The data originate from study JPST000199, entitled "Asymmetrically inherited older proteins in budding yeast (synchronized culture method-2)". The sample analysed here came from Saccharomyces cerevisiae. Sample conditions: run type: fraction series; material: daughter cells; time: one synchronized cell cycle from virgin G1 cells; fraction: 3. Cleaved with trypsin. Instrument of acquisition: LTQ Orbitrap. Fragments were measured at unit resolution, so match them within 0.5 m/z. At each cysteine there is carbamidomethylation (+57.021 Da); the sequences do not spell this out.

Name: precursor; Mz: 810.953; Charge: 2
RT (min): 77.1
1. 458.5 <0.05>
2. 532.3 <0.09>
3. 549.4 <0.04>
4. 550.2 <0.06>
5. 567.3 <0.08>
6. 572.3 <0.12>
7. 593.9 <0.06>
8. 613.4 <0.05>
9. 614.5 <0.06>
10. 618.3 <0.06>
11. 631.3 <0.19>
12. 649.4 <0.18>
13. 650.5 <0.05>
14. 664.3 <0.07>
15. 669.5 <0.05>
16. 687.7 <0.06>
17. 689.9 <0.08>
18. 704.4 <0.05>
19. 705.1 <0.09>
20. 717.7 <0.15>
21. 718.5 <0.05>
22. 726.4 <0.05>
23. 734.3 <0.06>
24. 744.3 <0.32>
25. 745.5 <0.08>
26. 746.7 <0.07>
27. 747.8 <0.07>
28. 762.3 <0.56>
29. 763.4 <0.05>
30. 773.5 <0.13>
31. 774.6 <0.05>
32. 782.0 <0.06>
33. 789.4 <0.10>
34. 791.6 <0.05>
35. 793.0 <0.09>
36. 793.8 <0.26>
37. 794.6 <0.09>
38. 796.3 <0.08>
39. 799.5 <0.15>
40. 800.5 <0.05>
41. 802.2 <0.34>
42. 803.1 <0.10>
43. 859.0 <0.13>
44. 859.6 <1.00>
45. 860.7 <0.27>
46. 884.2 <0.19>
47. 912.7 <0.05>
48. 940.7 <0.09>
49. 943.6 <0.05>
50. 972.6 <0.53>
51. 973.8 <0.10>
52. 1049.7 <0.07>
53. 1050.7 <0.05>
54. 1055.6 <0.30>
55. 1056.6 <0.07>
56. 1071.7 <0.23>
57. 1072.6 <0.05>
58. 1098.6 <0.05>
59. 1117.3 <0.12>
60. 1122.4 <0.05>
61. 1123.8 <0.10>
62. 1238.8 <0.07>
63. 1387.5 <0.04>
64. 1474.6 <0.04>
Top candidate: TEDGFVIPALPAAVSK[+6.0201] (uncertain)
Precursor neutral mass: 1619.891 Da
What each peak is:
* 532.3 = b5-H2O
* 550.2 = b5
* 631.3 = b6-H2O
* 649.4 = b6
* 650.5 = b6 isotope
* 734.3 = a7
* 744.3 = b7-H2O
* 762.3 = b7 or y8
* 802.2 = precursor-H2O 2+
* 859.6 = y9
* 860.7 = y9 isotope
* 972.6 = y10
* 1071.7 = y11
* 1072.6 = y11 isotope
* 1122.4 = b11-H2O